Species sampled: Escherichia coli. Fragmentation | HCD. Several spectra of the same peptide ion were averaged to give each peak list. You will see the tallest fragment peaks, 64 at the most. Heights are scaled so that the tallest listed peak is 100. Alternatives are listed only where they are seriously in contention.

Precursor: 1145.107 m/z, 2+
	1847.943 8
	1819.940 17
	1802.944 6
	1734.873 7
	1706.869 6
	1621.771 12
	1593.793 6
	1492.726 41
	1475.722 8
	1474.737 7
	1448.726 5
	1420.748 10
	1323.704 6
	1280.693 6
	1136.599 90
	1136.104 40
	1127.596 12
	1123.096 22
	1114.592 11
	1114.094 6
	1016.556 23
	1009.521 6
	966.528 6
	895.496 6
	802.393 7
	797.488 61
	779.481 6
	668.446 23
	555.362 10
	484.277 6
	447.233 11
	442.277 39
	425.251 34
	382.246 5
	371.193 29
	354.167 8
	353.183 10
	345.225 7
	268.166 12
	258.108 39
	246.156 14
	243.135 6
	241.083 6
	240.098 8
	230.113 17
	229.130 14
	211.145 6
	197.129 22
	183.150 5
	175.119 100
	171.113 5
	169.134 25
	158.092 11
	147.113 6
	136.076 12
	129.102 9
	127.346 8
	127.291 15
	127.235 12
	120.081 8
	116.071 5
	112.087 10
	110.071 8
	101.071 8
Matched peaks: [(175.119, "y1"), (1136.599, "precursor-NH3²⁺"), (797.488, "y7"), (1492.726, "b13"), (1136.104, "precursor-H2O²⁺"), (258.108, "b2"), (442.277, "y4"), (425.251, "y4-NH3"), (371.193, "b3"), (169.134, "int PV-CO"), (1016.556, "y18²⁺"), (668.446, "y6"), (197.129, "int PV"), (1819.940, "a16"), (230.113, "a2"), (229.130, "y2-NH3"), (246.156, "y2"), (268.166, "int PVA"), (1621.771, "b14"), (158.092, "y1-NH3"), (353.183, "b3-H2O"), (112.087, "imm. R-NH3"), (555.362, "y5"), (240.098, "b2-H2O"), (1847.943, "b16"), (101.071, "a1"), (354.167, "b3-NH3"), (345.225, "y3"), (779.481, "y7-H2O"), (211.145, "int LP"), (1593.793, "a14"), (484.277, "b4"), (241.083, "b2-NH3"), (243.135, "int EL"), (183.150, "int LP-CO"), (171.113, "int VA")]
Proposed peptide: QELLTTLQNLSNDELLPVAR + a sodium ion in place of a proton (+21.982 Da) (site open) (99%)
Taxon: Escherichia coli